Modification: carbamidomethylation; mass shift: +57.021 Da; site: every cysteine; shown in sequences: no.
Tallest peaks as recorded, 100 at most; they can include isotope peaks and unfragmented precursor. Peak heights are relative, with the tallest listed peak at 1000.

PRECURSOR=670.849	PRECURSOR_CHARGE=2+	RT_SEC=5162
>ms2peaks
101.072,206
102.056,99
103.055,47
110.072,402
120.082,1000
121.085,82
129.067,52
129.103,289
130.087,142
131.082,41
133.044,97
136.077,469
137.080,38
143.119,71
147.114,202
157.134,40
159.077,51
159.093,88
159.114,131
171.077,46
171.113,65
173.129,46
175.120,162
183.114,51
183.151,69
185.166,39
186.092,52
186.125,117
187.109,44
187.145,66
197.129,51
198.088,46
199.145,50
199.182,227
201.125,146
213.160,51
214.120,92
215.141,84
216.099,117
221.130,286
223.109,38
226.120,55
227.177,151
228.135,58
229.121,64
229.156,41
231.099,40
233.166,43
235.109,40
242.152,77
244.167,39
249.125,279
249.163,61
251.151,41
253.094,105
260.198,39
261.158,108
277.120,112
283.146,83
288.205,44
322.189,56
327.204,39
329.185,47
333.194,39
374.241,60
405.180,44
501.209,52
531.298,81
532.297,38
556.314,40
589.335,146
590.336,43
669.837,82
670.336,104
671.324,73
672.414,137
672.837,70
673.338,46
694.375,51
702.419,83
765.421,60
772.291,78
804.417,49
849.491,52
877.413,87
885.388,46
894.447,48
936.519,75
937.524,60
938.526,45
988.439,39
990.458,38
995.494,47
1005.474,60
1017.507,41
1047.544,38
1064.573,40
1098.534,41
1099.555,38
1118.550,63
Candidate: FEQSFISQLNK (99%)
Elemental formula: C61H93N15O19 | Intensity explained: 35% | Bonds covered: 8 of 10 | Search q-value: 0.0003 | From protein: Uncharacterized protein (CAALFM_C405620CA, A0A1D8PMD7) | Position in protein: 10-20 | Species: Candida albicans | Measured neutral mass: 1339.683 Da | Order taken from the database: F1-E2, S7-Q8
Annotation: immonium Q = 101.072; immonium E = 102.056; immonium F = 120.082; immonium F+i = 121.085; y(1)-18 = 129.103; y(1)-17 = 130.087; y(1) = 147.114; a(2) = 249.125; y(2) = 261.158; b(2) = 277.120; internal ISQ = 329.185; y(3) = 374.241; b(3) = 405.180; y(5) = 589.335; y(5)+i = 590.336; y(6) = 702.419; y(7) = 849.491; y(8) = 936.519; y(8)+i = 937.524; y(8)+2i = 938.526; y(9)-17 = 1047.544; y(9) = 1064.573

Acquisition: Sample species: Candida albicans. The sample: material: isolated mitochondria; extract: FASP trypsin digest. Proteins were cut into peptides with trypsin. Fragmentation was carried out by HCD, with LTQ Orbitrap Elite as the instrument.